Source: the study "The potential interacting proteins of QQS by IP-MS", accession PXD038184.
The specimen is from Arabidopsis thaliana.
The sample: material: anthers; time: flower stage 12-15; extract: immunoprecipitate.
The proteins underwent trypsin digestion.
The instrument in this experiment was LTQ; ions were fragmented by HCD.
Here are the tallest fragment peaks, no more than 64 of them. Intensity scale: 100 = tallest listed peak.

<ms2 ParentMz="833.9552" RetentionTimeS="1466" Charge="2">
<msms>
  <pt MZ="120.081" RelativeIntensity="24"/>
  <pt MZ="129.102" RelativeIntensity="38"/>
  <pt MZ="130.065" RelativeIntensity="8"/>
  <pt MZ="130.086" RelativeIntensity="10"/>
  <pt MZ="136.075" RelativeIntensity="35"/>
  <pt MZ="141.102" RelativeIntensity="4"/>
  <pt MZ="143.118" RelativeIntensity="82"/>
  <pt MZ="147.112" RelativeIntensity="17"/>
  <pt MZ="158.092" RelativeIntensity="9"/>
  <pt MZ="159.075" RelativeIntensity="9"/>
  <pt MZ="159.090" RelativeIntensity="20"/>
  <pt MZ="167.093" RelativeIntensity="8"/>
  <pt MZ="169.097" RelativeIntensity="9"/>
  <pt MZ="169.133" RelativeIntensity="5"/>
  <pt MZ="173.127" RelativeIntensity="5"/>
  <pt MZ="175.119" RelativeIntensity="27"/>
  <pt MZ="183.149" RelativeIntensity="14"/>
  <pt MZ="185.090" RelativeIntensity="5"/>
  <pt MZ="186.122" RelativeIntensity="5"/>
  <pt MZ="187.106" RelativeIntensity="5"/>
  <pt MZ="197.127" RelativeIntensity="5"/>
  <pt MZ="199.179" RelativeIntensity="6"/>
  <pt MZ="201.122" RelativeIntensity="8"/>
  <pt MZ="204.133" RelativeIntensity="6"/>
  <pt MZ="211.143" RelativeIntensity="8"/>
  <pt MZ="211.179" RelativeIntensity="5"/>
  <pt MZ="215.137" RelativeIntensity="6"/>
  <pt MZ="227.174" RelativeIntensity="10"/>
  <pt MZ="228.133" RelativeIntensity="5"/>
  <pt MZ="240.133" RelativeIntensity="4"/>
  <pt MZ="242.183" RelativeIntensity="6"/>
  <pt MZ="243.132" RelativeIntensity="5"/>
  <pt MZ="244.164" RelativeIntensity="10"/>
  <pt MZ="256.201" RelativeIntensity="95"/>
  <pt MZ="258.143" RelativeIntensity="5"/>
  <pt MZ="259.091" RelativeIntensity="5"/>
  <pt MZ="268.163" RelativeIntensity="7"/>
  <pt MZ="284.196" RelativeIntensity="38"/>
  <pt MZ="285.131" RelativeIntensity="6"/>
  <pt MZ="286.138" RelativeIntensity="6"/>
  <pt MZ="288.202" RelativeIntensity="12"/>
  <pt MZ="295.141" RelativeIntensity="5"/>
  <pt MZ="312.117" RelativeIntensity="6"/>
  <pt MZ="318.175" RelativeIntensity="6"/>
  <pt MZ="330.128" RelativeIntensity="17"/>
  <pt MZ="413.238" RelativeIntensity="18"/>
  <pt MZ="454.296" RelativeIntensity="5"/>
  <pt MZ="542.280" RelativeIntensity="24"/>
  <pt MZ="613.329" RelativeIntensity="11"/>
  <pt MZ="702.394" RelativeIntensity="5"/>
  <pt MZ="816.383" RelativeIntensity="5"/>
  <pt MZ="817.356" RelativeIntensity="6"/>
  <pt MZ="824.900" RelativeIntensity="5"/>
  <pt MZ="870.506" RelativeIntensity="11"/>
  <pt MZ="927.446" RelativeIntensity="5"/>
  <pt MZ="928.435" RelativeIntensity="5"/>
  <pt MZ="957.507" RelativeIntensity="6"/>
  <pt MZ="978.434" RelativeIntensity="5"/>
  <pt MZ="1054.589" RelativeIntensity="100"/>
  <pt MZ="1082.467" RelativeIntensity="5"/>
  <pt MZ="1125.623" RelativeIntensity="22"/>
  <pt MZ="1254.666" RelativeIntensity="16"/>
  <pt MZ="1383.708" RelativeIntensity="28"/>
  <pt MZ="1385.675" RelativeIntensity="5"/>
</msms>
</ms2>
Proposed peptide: (cam)-LLEEAPSPALTAELR (more likely than not, 65%); something else (less likely, 35%)
Neutral mass: 1665.896 Da
Peaks accounted for:
* 141.10 = AP-CO internal
* 143.12 = a1
* 158.09 = y1-NH3
* 169.10 = AP internal
* 175.12 = y1
* 185.09 = PS internal
* 197.13 = LT-H2O internal
* 215.14 = LT internal
* 243.13 = LE internal
* 256.20 = a2
* 259.09 = EE internal
* 284.20 = b2
* 288.20 = y2
* 312.12 = EEA-H2O internal
* 330.13 = EEA internal
* 413.24 = b3
* 542.28 = b4
* 870.51 = y8
* 1054.59 = y10
* 1125.62 = y11
* 1254.67 = y12
* 1383.71 = y13